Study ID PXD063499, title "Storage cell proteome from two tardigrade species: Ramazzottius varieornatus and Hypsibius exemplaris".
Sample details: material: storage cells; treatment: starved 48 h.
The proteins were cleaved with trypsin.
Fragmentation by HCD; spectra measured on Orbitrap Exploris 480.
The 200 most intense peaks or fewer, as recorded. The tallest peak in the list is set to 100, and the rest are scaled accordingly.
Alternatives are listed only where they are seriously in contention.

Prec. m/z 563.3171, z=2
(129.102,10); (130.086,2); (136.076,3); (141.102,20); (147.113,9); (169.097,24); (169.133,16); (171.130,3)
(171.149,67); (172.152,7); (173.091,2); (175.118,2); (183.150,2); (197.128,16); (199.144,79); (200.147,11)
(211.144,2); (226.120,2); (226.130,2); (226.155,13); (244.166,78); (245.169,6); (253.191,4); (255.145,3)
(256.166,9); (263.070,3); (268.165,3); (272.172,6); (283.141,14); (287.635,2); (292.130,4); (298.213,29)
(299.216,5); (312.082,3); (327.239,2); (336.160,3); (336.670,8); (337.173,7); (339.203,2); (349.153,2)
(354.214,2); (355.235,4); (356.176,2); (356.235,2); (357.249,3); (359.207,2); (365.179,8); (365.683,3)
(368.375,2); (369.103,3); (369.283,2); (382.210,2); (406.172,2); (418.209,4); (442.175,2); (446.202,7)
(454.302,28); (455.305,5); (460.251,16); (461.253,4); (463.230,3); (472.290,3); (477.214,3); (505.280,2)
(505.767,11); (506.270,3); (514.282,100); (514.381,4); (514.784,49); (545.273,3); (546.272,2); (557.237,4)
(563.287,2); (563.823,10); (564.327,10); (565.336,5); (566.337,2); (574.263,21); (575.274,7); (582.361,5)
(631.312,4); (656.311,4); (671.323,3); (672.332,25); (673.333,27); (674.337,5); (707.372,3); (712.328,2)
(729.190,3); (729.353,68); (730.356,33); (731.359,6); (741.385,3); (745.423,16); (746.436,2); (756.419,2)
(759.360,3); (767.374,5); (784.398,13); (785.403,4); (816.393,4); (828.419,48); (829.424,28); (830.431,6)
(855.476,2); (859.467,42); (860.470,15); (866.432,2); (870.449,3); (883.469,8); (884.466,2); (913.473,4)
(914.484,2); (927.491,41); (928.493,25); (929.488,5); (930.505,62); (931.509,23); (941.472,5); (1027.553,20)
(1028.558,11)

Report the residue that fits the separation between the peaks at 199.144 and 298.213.
Measured gap 99.069 versus residue mass 99.068: a match to valine (V).

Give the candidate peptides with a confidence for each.
VVVVGPDTSPR
Confidence in the match: confident

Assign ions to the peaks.
171.149 a2 | 172.152 a2 13C | 175.118 y1 | 199.144 b2 | 200.147 b2 13C | 255.145 y2-17 | 256.166 internal-VVG | 272.172 y2 | 298.213 b3 | 299.216 b3 13C | 336.670 y6^2 | 337.173 y6^2 13C | 355.235 internal-VVVG | 356.176 y7-18^2 | 359.207 y3 | 365.179 y7^2 | 365.683 y7^2 13C | 454.302 b5 | 455.305 b5 13C | 460.251 y4 | 461.253 y4 13C | 575.274 y5 | 672.332 y6 | 712.328 y7-17 | 729.353 y7 | 730.356 y7 13C | 731.359 y7 13C2 | 828.419 y8 | 829.424 y8 13C | 830.431 y8 13C2 | 927.491 y9 | 928.493 y9 13C | 929.488 y9 13C2

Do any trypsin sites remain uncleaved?
It has none.